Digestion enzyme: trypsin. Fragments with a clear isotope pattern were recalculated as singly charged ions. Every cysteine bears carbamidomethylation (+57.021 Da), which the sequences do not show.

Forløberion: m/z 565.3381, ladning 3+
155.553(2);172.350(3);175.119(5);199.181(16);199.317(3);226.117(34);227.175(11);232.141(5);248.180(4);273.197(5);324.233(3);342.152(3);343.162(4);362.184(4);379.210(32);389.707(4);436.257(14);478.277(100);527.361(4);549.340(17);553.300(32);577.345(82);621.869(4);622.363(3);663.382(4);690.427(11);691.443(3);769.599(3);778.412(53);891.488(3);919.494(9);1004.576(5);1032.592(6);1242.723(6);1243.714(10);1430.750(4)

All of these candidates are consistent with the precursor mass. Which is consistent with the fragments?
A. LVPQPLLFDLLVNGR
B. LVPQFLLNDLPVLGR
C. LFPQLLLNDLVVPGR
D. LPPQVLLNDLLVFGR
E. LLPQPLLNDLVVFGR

E. Matching b and y ions: 2 for A, 2 for B, 2 for C, 5 for D and 14 for E.

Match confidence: 99%
Fragment assignments: y1 (175.119) | a2 (199.181) | int PQ (226.117) | b2 (227.175) | y2 (232.141) | b3 (324.233) | int LND (343.162) | y3-NH3 (362.184) | y3 (379.210) | int LPQP (436.257) | y4 (478.277) | b5 (549.340) | int PLLND (553.300) | y5 (577.345) | y11²⁺ (621.869) | int PQPLLN (663.382) | y6 (690.427) | y8 (919.494) | b9 (1004.576) | y9 (1032.592) | y11 (1242.723)